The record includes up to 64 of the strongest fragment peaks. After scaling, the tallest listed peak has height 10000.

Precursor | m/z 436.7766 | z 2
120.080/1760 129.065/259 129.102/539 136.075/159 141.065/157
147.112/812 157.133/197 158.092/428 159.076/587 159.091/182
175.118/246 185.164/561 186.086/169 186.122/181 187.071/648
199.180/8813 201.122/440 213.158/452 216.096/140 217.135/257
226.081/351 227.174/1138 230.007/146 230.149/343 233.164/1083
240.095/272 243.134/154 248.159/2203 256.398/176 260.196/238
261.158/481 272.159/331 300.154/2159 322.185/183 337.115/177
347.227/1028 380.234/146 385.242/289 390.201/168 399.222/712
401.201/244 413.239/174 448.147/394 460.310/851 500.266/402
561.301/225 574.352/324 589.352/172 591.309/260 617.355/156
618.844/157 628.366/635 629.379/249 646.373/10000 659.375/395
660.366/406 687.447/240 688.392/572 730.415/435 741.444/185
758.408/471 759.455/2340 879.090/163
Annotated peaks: 646.373 [y6], 199.180 [a2], 759.455 [y7], 248.159 [y2], 300.154 [int(IGE)], 227.174 [b2], 347.227 [y3], 460.310 [y4], 147.112 [y1], 399.222 [int(GEIV)], 187.071 [int(GE)], 628.366 [y6-18], 159.076 [int(GE-28)], 185.164 [int(IV-28)], 129.102 [y1-18], 213.158 [int(IV)], 201.122 [int(VT)], 230.149 [y2-18], 385.242 [a4], 741.444 [y7-18], 413.239 [b4], 589.352 [y5], 243.134 [int(EI)], 380.234 [y7(2+)]
Call: LIGEIVTK (confidence 99%)
Mass error: +0.9 ppm | Intensity explained: 73% | Cleavages seen: 7 of 7 | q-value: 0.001 | Protein: WD_REPEATS_REGION domain-containing protein (CELE_Y39G10AR.9, Q95XR3) | Residues: 332-339 | Taxon: Caenorhabditis elegans | Observed mass: 871.539 Da | Stretches of unproven order: none

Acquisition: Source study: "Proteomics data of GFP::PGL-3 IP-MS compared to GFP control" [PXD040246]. Material from Caenorhabditis elegans was analysed. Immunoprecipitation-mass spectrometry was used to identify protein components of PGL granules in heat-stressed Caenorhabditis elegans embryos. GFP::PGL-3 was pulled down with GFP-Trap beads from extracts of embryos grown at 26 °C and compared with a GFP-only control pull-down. The sample: material: embryos; treatment: heat stress (26 °C); extract: GFP-Trap immunoprecipitation. Cleavage enzyme: trypsin. Note that the data were acquired on Orbitrap Exploris 480 with HCD fragmentation.